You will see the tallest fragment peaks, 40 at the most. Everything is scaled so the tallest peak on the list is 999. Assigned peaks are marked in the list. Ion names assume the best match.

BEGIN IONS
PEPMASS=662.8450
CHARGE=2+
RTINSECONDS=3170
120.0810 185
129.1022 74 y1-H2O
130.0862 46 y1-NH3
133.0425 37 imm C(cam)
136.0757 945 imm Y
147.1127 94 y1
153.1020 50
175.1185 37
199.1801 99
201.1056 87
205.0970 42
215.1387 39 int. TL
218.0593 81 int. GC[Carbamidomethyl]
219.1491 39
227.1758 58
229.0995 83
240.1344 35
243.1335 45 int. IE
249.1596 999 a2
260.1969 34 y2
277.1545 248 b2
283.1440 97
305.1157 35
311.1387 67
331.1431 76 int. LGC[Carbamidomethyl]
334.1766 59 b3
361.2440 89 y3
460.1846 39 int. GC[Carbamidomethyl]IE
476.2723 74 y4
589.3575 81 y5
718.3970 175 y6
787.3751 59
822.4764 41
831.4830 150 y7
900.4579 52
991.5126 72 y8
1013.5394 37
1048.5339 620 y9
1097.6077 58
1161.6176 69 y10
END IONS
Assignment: YLGC[Carbamidomethyl]IELDTLK
Probability: 0.99
Other contenders: nothing close
Calculated monoisotopic mass: 1323.6744 Da | Error: +0.8 ppm | Bonds covered: 10 of 10 | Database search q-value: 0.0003 | Observed mass: 1323.675 Da | Order not shown by the fragments: none

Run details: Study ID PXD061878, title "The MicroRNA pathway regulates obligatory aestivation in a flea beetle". The material is from Psylliodes chrysocephalus. Sample conditions: material: whole body, adult females (pool of 4). Protein cleavage by trypsin. Instrument: Q Exactive; fragmentation: HCD.